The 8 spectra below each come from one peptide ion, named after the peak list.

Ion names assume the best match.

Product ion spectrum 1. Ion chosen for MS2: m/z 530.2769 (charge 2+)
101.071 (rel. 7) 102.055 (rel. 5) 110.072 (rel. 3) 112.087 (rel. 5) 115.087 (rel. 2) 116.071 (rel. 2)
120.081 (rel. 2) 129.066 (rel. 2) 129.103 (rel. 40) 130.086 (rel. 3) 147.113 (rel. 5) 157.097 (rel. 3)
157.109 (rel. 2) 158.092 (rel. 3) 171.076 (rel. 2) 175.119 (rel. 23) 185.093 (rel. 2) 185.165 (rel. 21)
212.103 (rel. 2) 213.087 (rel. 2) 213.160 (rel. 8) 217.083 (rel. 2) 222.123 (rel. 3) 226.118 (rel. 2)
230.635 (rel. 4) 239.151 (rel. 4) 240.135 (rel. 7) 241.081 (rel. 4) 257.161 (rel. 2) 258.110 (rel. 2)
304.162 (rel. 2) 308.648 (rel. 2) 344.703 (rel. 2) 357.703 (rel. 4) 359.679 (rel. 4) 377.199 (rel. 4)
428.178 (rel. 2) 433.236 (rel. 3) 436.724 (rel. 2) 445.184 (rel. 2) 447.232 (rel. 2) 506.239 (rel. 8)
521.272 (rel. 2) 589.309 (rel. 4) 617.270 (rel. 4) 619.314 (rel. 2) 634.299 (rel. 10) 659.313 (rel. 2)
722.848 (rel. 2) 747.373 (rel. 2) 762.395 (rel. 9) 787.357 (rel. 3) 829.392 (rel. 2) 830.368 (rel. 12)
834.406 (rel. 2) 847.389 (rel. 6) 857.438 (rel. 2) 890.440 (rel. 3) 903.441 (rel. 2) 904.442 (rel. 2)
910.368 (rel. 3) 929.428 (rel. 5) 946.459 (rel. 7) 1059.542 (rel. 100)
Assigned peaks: y1 +R 175.119, y2 +E 304.162, y4 +ER 589.309, y5++ +E 359.679, y6 +E 847.389, y7 +V 946.459, b2 +IV 213.160, y1-H2O 157.109, y1-NH3 158.092, y6-H2O 829.392, y6-NH3 830.368, y7-NH3 929.428, a2 185.165, parent-H2O++ 521.272, parent 1059.542, imm E 102.055, imm R-NH3 112.087
Suggested sequence: IVEEERER
How sure: 0.99
Calculated monoisotopic mass: 1058.5356 Da; Error: +3.4 ppm; Protein's organism: Homo sapiens; Measured neutral mass: 1058.539 Da; Order taken from the database: E5-R6

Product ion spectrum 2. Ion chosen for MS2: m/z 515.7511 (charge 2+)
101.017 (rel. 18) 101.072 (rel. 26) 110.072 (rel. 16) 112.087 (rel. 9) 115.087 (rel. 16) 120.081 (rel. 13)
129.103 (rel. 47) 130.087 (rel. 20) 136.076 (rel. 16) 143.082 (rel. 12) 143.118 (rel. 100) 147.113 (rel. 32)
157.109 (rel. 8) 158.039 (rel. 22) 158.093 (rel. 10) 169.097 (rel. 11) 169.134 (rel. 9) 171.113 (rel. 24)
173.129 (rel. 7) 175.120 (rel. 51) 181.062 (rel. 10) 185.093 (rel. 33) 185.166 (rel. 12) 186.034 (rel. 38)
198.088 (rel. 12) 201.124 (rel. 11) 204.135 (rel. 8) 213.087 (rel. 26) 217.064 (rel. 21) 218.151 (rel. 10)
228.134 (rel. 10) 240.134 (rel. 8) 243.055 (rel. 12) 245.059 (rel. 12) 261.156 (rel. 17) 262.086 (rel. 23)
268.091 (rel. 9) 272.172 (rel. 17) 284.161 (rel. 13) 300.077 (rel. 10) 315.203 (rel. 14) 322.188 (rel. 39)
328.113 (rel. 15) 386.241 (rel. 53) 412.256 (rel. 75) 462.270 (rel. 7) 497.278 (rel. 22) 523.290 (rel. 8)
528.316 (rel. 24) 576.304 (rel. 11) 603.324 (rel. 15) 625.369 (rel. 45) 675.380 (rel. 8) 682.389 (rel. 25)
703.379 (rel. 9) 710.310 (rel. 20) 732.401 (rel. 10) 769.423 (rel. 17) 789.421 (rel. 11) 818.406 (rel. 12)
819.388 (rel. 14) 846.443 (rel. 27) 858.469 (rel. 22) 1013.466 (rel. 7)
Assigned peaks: y1 +K 147.113, y2 +G 204.135, y3 +G 261.156, y6 +PGL 528.316, y7 +P 625.369, y8 +G 682.389, y9 +S 769.423, b2 +M(ox)N 262.086, y1-H2O 129.103, y1-NH3 130.087, b2-CH4SO 198.088, b2-NH3 245.059
Suggested sequence: M(ox)NSGPPGLGGK
How sure: 0.99
Calculated monoisotopic mass: 1029.4913 Da; Error: -3.6 ppm; Protein's organism: Homo sapiens; Measured neutral mass: 1029.488 Da; Order taken from the database: M1-N2, P6-L8

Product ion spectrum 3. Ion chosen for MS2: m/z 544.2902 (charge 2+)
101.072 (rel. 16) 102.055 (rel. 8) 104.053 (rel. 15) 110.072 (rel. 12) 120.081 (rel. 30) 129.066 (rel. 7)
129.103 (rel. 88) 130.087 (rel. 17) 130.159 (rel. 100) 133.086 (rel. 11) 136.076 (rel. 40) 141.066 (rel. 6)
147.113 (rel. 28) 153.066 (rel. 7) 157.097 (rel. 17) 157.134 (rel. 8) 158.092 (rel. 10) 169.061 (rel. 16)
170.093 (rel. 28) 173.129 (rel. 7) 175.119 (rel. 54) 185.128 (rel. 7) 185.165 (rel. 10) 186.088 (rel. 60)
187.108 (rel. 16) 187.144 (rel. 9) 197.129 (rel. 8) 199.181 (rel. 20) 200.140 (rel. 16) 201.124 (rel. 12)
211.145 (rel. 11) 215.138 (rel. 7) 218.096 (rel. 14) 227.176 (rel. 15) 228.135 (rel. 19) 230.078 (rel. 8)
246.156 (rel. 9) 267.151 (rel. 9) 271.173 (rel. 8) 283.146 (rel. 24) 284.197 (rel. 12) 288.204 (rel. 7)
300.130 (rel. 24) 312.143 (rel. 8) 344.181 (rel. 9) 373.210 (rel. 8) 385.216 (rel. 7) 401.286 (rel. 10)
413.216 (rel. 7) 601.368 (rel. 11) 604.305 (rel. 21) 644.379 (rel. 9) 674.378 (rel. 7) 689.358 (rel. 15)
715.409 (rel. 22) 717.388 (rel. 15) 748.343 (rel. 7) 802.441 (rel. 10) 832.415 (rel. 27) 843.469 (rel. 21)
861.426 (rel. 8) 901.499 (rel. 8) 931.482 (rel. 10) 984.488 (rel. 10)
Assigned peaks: y1 +R 175.119, y2 +A 246.156, y5 +TQE 604.305, y6 +L 717.388, y7 +D 832.415, y8 +V 931.482, b2 +GV 157.097, y1-NH3 158.092, a2 129.103, imm Q 101.072, imm E 102.055
Suggested sequence: GVVDLTQEAR
How sure: 0.99
Calculated monoisotopic mass: 1086.5669 Da; Error: -1.0 ppm; Protein's organism: Homo sapiens; Measured neutral mass: 1086.566 Da; Order taken from the database: G1-V2, T6-E8

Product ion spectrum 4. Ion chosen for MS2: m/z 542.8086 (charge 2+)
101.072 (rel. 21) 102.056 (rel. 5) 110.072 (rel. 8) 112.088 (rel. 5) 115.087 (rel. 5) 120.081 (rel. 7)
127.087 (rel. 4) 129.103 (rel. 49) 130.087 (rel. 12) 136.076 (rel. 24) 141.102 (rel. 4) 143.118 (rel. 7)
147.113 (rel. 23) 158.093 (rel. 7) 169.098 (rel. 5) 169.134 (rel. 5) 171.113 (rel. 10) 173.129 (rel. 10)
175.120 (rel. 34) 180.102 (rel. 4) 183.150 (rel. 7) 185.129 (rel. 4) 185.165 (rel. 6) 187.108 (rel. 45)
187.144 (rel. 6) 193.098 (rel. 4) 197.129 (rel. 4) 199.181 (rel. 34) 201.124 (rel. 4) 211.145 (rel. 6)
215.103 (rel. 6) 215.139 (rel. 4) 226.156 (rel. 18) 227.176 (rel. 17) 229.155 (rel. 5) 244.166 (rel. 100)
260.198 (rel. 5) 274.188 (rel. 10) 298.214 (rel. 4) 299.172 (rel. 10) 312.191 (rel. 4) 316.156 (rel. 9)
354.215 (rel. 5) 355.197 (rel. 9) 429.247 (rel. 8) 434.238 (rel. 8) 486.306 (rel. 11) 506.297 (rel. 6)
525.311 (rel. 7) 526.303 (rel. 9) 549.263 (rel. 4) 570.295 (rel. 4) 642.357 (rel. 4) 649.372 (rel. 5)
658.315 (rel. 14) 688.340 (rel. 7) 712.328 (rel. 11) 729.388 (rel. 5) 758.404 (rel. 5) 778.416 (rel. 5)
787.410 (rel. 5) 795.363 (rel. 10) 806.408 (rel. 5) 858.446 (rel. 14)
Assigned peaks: y1 +R 175.120, y2 +V 274.188, y6 688.340, y7 +V 787.410, y8 +A 858.446, b2 +IL 227.176, b3 +A 298.214, y1-NH3 158.093, a2 199.181, imm Q 101.072, imm R-NH3 112.088
Suggested sequence: ILAVNGQDVR
How sure: 0.99
Calculated monoisotopic mass: 1083.6037 Da; Error: -0.9 ppm; Protein's organism: Homo sapiens; Measured neutral mass: 1083.603 Da; Order taken from the database: N5-D8

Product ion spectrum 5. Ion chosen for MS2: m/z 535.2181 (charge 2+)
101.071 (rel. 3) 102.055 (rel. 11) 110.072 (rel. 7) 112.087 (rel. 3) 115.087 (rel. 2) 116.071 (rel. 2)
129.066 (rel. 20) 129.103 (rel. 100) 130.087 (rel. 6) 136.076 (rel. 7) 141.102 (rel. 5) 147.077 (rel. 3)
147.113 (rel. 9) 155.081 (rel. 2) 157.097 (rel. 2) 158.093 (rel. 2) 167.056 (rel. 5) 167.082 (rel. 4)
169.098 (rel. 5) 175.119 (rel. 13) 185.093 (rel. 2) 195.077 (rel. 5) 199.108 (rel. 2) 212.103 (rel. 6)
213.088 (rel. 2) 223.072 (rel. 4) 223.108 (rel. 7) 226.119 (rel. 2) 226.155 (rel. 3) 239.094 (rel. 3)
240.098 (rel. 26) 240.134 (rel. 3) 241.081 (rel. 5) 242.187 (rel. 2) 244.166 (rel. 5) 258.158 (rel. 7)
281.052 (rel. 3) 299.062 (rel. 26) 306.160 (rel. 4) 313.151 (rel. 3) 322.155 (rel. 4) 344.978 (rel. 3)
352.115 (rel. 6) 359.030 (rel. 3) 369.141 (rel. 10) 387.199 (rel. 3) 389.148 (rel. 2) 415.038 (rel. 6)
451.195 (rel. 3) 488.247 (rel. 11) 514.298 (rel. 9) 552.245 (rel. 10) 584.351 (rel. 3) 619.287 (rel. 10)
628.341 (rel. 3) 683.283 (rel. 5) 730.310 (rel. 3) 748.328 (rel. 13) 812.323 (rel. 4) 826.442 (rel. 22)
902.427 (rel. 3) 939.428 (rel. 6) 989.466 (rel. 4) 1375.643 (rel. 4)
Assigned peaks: y1 +R 175.119, y2 +M(ox) 322.155, y3 +E 451.195, y4 +T 552.245, y5 +M 683.283, y6 +E 812.323, y1-NH3 158.093, y2-CH4SO 258.158, y3-CH4SO 387.199, y4-CH4SO 488.247, y5-CH4SO 619.287, y6-CH4SO 748.328, b2-H2O 240.098, b2-NH3 241.081, b3-H2O 369.141, a1 102.055, imm Q 101.071, imm R-NH3 112.087
Suggested sequence: EQEMTEM(ox)R
How sure: 0.99
Calculated monoisotopic mass: 1068.4216 Da; Error: +0.0 ppm; Protein's organism: Homo sapiens; Measured neutral mass: 1068.422 Da; Order taken from the database: E1-Q2

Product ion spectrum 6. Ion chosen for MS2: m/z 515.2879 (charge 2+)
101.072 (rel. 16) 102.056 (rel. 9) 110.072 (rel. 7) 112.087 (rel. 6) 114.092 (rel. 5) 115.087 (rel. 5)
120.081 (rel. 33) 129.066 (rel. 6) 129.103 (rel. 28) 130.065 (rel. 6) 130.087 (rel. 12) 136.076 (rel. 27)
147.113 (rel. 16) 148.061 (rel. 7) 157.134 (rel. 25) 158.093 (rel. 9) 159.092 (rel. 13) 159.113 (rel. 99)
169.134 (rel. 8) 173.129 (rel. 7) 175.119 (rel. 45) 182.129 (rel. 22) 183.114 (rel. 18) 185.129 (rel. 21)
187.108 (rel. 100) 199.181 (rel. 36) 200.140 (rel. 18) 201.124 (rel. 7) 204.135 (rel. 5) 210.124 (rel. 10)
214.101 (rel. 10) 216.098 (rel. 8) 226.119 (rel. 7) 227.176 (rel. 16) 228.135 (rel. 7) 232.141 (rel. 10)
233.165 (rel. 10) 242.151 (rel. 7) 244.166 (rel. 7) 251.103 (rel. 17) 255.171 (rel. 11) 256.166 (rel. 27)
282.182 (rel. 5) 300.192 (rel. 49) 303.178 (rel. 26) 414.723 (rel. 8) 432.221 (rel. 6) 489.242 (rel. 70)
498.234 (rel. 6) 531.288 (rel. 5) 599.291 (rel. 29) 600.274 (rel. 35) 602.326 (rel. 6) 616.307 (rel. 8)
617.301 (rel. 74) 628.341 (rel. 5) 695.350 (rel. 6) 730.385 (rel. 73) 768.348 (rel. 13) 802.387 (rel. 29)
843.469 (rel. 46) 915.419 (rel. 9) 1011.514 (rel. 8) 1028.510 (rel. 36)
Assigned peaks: y1 +R 175.119, y2 +G 232.141, y3 +A 303.178, y4 +E 432.221, y5 +G 489.242, y6 +Q 617.301, y7 +L 730.385, y8 +L 843.469, b2 +SV 187.108, b3 +L 300.192, y1-NH3 158.093, y6-H2O 599.291, y6-NH3 600.274, b3-H2O 282.182, a2 159.113, AG internal 129.066, LL-CO internal 199.181, LL internal 227.176, LQ internal 242.151, imm Q 101.072, imm E 102.056, imm R-NH3 112.087
Suggested sequence: SVLLQGEAGR
How sure: 0.99
Calculated monoisotopic mass: 1028.5615 Da; Error: -0.2 ppm; Protein's organism: Homo sapiens; Measured neutral mass: 1028.561 Da; Order taken from the database: S1-V2

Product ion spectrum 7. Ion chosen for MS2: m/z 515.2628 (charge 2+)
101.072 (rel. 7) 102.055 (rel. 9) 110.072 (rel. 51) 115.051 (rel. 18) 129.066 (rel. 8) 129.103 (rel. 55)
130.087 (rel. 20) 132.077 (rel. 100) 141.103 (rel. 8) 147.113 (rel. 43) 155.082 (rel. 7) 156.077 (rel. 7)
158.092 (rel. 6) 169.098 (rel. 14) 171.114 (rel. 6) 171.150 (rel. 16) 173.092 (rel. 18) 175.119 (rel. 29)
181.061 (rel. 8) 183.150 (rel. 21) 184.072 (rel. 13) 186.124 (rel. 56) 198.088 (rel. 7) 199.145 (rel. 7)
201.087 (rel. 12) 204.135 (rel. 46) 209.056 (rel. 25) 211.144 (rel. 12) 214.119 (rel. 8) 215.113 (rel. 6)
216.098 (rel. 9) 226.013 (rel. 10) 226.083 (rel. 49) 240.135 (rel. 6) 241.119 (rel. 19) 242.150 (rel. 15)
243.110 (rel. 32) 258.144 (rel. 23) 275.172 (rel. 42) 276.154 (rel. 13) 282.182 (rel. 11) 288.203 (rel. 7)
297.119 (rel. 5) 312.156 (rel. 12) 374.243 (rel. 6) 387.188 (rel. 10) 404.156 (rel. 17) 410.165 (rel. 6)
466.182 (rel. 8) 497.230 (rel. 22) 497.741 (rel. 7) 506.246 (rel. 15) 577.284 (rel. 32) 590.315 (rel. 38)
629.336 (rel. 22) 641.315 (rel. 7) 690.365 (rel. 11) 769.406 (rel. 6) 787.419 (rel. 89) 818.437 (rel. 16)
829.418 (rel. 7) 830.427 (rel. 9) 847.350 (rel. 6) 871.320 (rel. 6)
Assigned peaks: y1 +K 147.113, y2 +E 276.154, y4 +TE 506.246, y5 +A 577.284, y6 +I 690.365, y7 +P 787.419, b2 +NQ 243.110, y1-H2O 129.103, y1-NH3 130.087, y2-H2O 258.144, y3-H2O 387.188, y7-H2O 769.406, b2-NH3 226.083, a2 215.113, PIA internal 282.182, PIATEE internal 641.315, imm Q 101.072, imm E 102.055
Suggested sequence: NQPIATEEK
How sure: 0.99
Calculated monoisotopic mass: 1028.5138 Da; Error: -2.7 ppm; Protein's organism: Homo sapiens; Measured neutral mass: 1028.511 Da; Order taken from the database: N1-Q2, T6-E7

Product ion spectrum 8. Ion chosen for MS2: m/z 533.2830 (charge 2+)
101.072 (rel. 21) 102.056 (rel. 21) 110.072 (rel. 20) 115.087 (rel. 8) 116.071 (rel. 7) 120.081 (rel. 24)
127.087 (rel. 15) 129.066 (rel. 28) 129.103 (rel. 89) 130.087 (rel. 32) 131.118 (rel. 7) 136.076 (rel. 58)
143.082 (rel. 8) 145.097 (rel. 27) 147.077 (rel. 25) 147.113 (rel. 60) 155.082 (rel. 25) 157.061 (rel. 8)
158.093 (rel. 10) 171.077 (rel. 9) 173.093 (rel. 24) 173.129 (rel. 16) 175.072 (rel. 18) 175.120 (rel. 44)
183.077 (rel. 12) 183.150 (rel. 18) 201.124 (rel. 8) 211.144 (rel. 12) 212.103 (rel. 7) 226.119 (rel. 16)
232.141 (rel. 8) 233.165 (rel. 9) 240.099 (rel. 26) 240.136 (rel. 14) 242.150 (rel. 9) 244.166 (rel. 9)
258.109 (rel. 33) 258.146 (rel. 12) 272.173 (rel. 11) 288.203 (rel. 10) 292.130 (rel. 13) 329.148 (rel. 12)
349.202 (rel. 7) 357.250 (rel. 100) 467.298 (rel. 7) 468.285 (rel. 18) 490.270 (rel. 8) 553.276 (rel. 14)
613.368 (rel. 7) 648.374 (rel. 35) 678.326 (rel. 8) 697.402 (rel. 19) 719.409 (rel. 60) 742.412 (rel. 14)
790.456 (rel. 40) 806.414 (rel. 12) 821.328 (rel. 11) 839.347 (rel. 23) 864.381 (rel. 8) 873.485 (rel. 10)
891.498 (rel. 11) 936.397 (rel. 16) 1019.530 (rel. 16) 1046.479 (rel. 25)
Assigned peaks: y1 +K 147.113, y3 +PI 357.250, y5 +YQ 648.374, y6 +A 719.409, y7 +A 790.456, y8 +T 891.498, b2 +SS 175.072, y1-H2O 129.103, y1-NH3 130.087, y4-H2O 467.298, y4-NH3 468.285, y8-H2O 873.485, b2-H2O 157.061, b3-H2O 258.109, b4-H2O 329.148, a2 147.077, imm Q 101.072, imm Y 136.076
Suggested sequence: SSTAAYQPIK
How sure: 0.99
Calculated monoisotopic mass: 1064.5502 Da; Error: +1.1 ppm; Protein's organism: Homo sapiens; Measured neutral mass: 1064.551 Da; Order taken from the database: Y6-Q7, P8-I9

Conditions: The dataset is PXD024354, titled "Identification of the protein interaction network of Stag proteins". Sample origin: Homo sapiens. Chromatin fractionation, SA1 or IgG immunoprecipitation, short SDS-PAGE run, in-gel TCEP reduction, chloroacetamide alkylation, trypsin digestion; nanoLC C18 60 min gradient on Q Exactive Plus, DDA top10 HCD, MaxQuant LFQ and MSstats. The proteins were cleaved with trypsin. Fragment m/z values are singly charged equivalents where a charge could be assigned, and as recorded otherwise.